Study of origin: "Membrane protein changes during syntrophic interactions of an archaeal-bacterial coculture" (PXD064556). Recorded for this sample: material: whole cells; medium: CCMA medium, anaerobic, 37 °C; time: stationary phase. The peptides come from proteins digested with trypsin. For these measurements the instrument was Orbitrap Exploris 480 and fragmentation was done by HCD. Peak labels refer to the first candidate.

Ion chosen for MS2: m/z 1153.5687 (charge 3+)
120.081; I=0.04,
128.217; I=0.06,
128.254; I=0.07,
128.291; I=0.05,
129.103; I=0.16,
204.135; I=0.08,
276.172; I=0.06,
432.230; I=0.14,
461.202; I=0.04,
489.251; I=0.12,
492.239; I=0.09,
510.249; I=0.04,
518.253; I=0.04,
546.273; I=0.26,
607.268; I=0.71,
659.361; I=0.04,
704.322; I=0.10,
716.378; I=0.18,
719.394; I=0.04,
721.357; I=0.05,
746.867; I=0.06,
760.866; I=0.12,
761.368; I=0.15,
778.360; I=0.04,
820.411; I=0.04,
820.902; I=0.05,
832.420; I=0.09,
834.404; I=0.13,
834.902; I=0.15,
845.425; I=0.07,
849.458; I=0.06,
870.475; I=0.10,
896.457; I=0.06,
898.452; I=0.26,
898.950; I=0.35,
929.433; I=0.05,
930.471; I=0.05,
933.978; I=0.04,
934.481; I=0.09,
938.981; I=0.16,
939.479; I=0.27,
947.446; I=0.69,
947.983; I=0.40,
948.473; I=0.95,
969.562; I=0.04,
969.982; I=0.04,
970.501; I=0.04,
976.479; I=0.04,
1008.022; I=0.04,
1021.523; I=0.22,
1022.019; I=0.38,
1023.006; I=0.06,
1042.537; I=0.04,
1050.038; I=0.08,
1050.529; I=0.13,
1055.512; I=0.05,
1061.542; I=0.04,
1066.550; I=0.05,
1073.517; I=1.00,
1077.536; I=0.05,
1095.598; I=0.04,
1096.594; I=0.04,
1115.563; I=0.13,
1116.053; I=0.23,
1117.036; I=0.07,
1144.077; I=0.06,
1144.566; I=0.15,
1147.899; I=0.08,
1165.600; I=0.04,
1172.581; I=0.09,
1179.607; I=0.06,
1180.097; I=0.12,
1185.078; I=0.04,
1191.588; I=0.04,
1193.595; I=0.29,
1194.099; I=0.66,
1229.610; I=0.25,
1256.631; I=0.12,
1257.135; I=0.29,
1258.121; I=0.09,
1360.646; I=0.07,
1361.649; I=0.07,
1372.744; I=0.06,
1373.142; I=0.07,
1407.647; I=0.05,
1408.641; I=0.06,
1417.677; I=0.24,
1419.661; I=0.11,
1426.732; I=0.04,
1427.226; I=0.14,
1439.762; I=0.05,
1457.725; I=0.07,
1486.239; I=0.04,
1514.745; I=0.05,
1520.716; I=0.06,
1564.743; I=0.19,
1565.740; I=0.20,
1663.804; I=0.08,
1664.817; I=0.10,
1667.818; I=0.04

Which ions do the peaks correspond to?
1073.517 (y(11)), 607.268 (b(5)), 947.446 (b(8)), 1194.099 (b(21)^2+ isotope), 947.983 (b(16)^2+), 1022.019 (b(17)^2+ isotope), 898.950 (b(15)^2+ isotope), 1193.595 (b(21)^2+), 1257.135 (y(24)^2+ isotope), 939.479 (b(16)-NH3^2+), 546.273 (y(6)), 898.452 (b(15)^2+), 1229.610 (y(13)), 1417.677 (y(15)), 1021.523 (b(17)^2+), 1565.740 (y(16) isotope), 1564.743 (y(16)), 716.378 (y(8)), 938.981 (b(16)-H2O^2+), 129.103 (y(1)-H2O), 761.368 (b(13)^2+ isotope), 834.902 (b(14)^2+ isotope), 1427.226 (y(27)^2+ isotope), 432.230 (y(4)), 1115.563 (b(19)^2+), 834.404 (b(14)^2+), 760.866 (b(13)^2+), 489.251 (y(5)), 1256.631 (y(24)^2+), 704.322 (b(6)), 1664.817 (y(17) isotope), 1172.581 (y(12)), 832.420 (b(7)), 492.239 (b(4)), 204.135 (y(2)), 1147.899 (precursor-NH3^3+), 1050.038 (b(18)^2+), 1663.804 (y(17)), 1361.649 (y(14) isotope), 1360.646 (y(14)), 845.425 (y(9)), 1520.716 (b(13)), 276.172 (internal-FK), 1144.077 (b(20)^2+), 1408.641 (b(12) isotope), 896.457 (y(18)^2+), 1407.647 (b(12)), 1055.512 (y(11)-H2O), 721.357 (internal-PFSEIF), 929.433 (b(8)-H2O), 1426.732 (y(27)^2+), 659.361 (y(7)), 1667.818 (b(14)), 461.202 (internal-PFSE), 1185.078 (b(21)-NH3^2+), 120.081 (immonium F), 969.982 (y(19)^2+)

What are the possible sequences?
1) MFGRDPKDPFSEIFKVFGMGVPMEGLGGPMGK, 0.99